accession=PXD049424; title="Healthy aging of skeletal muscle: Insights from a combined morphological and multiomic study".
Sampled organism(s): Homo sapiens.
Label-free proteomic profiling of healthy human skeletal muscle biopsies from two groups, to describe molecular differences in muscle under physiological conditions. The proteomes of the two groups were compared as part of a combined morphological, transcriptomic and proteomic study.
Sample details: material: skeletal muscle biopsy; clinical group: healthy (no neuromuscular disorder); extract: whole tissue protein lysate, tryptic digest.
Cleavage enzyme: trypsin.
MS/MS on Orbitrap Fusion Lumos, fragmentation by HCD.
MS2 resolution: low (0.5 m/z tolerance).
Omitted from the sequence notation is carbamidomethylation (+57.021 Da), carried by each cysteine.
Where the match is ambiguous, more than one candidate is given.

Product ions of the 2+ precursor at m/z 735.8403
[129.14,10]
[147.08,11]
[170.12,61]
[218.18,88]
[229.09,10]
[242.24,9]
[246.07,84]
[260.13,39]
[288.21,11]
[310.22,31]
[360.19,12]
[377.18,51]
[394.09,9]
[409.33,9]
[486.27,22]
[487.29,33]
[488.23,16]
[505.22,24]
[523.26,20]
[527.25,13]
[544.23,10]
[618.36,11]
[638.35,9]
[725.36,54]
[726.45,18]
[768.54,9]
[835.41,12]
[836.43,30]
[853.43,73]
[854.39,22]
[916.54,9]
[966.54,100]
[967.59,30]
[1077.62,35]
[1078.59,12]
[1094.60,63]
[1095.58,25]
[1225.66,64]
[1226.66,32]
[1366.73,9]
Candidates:
* NMMQIQSDNVYK - 99%
Modified residues: none; Formula: C61H99N17O21S2; Error: +1.2 ppm; Share of listed intensity explained: 78%; Observed mass: 1469.666 Da; Stretches of unproven order: N1-M2
Identified fragments:
y1-H2O	129.14
y1	147.08
a2	218.18
b2-NH3	229.09
b2	246.07
y2	310.22
b3-NH3	360.19
b3	377.18
y3	409.33
b4-H2O	487.29
b4	505.22
y4	523.26
b5	618.36
y5	638.35
y6	725.36
y6 iso1	726.45
y7-H2O	835.41
y7-NH3	836.43
y7	853.43
y7 iso1	854.39
y8	966.54
y8 iso1	967.59
y9	1094.60
y9 iso1	1095.58
y10	1225.66
y10 iso1	1226.66